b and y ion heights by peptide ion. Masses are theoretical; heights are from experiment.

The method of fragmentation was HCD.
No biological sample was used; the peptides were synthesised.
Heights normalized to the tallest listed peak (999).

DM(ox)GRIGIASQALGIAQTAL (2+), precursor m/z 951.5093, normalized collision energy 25
203.1390 ... 48 y2
304.1867 ... 285 y3
432.2453 ... 285 y4
476.1922 ... 95 b4
503.2824 ... 380 y5
558.7770 ... 143 b11++
589.2762 ... 190 b5
615.3190 ... 95 b12++
643.8297 ... 571 b13++
646.2977 ... 48 b6
673.3879 ... 285 y7
700.3718 ... 523 b14++
735.8903 ... 428 b15++
759.3818 ... 333 b7
786.4720 ... 143 y8
799.9196 ... 380 b16++
830.4189 ... 285 b8
850.4434 ... 999 b17++
857.5091 ... 143 y9
885.9620 ... 571 b18++
893.9958 ... 95 y18++
917.4509 ... 95 b9
985.5677 ... 48 y10
1045.5095 ... 285 b10
1072.5997 ... 95 y11
1116.5466 ... 285 b11
1143.6368 ... 48 y12
1229.6307 ... 571 b12
1286.6521 ... 143 b13
1399.7362 ... 523 b14
1470.7733 ... 190 b15

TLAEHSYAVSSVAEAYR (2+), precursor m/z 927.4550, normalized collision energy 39
175.1190 ... 569 y1
215.1390 ... 789 b2
286.1761 ... 350 b3
338.1823 ... 80 y2
409.2194 ... 579 y3
415.2187 ... 70 b4
538.2620 ... 110 y4
552.2776 ... 180 b5
609.2991 ... 210 y5
639.3097 ... 170 b6
708.3675 ... 90 y6
720.3493 ... 50 y13++
795.3995 ... 230 y7
802.3730 ... 60 b7
873.4101 ... 80 b8
882.4316 ... 679 y8
972.4785 ... 20 b9
981.5000 ... 480 y9
1052.5371 ... 739 y10
1059.5105 ... 20 b10
1215.6005 ... 699 y11
1302.6324 ... 999 y12
1439.6914 ... 200 y13
1568.7340 ... 30 y14
1639.7711 ... 20 y15

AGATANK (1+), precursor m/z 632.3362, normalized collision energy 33
129.0659 ... 70 b2
147.1128 ... 150 y1
200.1030 ... 230 b3
261.1557 ... 999 y2
301.1506 ... 370 b4
332.1928 ... 569 y3
372.1878 ... 270 b5
433.2405 ... 420 y4
486.2307 ... 90 b6
504.2776 ... 120 y5
561.2991 ... 70 y6

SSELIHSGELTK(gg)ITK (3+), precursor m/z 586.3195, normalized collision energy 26
147.1128 ... 80 y1
175.0713 ... 270 b2
248.1605 ... 90 y2
304.1139 ... 80 b3
352.7187 ... 40 y5++
361.2445 ... 60 y3
406.2009 ... 10 b8++
409.2607 ... 70 y6++
417.1980 ... 60 b4
470.7222 ... 30 b9++
527.2642 ... 30 b10++
530.2820 ... 20 b5
545.8088 ... 30 y9++
603.3824 ... 110 y4
614.3382 ... 260 y10++
667.3409 ... 30 b6
670.8802 ... 310 y11++
698.8570 ... 20 b12++
704.4301 ... 180 y5
727.4223 ... 390 y12++
755.3990 ... 30 b13++
791.9436 ... 999 y13++
805.9229 ... 30 b14++
817.5142 ... 70 y6
835.4596 ... 290 y14++
940.4371 ... 120 b9
1003.5782 ... 40 y8
1053.5211 ... 30 b10
1090.6102 ... 70 y9
1227.6692 ... 20 y10

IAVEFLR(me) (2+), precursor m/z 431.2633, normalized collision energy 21
185.1284 ... 609 b2
189.1346 ... 20 y1
284.1969 ... 100 b3
302.2187 ... 30 y2
339.2027 ... 230 y5++
374.7213 ... 30 y6++
413.2395 ... 40 b4
449.2871 ... 210 y3
560.3079 ... 20 b5
578.3297 ... 460 y4
677.3981 ... 999 y5
748.4352 ... 480 y6

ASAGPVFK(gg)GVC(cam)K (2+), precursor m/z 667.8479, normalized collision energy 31
147.1128 ... 120 y1
159.0764 ... 150 b2
230.1135 ... 20 b3
287.1350 ... 180 b4
307.1435 ... 390 y2
406.2119 ... 50 y3
426.7234 ... 30 y6++
463.2333 ... 500 y4
465.2456 ... 60 b9++
483.2562 ... 50 b6
524.7841 ... 999 y8++
553.2948 ... 759 y9++
588.8134 ... 360 y10++
630.3246 ... 40 b7
632.3293 ... 190 y11++
705.3712 ... 430 y5
852.4396 ... 899 y6
872.4625 ... 50 b8
951.5081 ... 210 y7
1028.5524 ... 60 b10
1048.5608 ... 639 y8
1105.5823 ... 410 y9
1176.6194 ... 140 y10

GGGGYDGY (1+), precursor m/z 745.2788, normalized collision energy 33
115.0502 ... 110 b2
172.0717 ... 150 b3
182.0812 ... 430 y1
229.0931 ... 999 b4
239.1026 ... 360 y2
354.1296 ... 310 y3
392.1565 ... 360 b5
507.1834 ... 250 b6
517.1929 ... 80 y4
564.2049 ... 120 b7

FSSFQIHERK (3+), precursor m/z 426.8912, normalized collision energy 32
147.1128 ... 50 y1
235.1077 ... 270 b2
285.1613 ... 90 y4++
303.2139 ... 240 y2
322.1397 ... 60 b3
341.7034 ... 70 y5++
405.7327 ... 110 y6++
424.2085 ... 20 b7++
432.2565 ... 290 y3
479.2669 ... 360 y7++
522.7829 ... 529 y8++
566.2989 ... 739 y9++
569.3154 ... 999 y4
682.3995 ... 659 y5
810.4581 ... 360 y6
957.5265 ... 80 y7

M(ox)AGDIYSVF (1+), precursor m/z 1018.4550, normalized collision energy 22
219.0798 ... 30 b2
265.1547 ... 10 y2
352.1867 ... 10 y3
391.1282 ... 350 b4
504.2122 ... 699 b5
515.2500 ... 70 y4
628.3341 ... 50 y5
667.2756 ... 799 b6
754.3076 ... 430 b7
800.3825 ... 20 y7
853.3760 ... 999 b8
871.4196 ... 10 y8

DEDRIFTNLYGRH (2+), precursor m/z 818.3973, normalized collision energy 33
156.0768 ... 999 y1
245.0768 ... 83 b2
516.2049 ... 166 b4
638.8491 ... 500 y10++
696.3625 ... 500 y11++
740.8626 ... 500 b12++
760.8839 ... 749 y12++
860.4373 ... 83 y7
1007.5057 ... 166 y8

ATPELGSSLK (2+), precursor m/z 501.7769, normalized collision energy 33
147.1128 ... 100 y1
173.0921 ... 150 b2
260.1969 ... 30 y2
347.2289 ... 30 y3
415.7346 ... 999 y8++
434.2609 ... 30 y4
466.2584 ... 20 y9++
491.2824 ... 230 y5
604.3665 ... 529 y6
733.4091 ... 370 y7
830.4618 ... 519 y8

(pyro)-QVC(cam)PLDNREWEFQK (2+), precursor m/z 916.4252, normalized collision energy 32
147.1128 ... 519 y1
211.1077 ... 110 b2
275.1714 ... 370 y2
371.1384 ... 939 b3
422.2398 ... 579 y3
468.1911 ... 130 b4
551.2824 ... 190 y4
568.7778 ... 360 y8++
581.2752 ... 40 b5
626.2913 ... 40 y9++
641.2877 ... 30 b10++
696.3021 ... 30 b6
705.8090 ... 40 b11++
731.3597 ... 360 y11++
737.3617 ... 140 y5
811.3750 ... 150 y12++
866.4043 ... 60 y6
966.4462 ... 130 b8
1022.5054 ... 80 y7
1095.4888 ... 370 b9
1136.5483 ... 340 y8
1251.5753 ... 240 y9
1281.5681 ... 310 b10
1364.6593 ... 110 y10
1410.6107 ... 999 b11
1461.7122 ... 370 y11
1557.6791 ... 460 b12
1685.7377 ... 200 b13

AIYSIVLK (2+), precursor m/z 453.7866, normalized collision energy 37
147.1128 ... 539 y1
185.1284 ... 440 b2
260.1969 ... 999 y2
348.1918 ... 10 b3
359.2653 ... 639 y3
472.3493 ... 210 y4
559.3813 ... 460 y5
722.4447 ... 629 y6
835.5287 ... 20 y7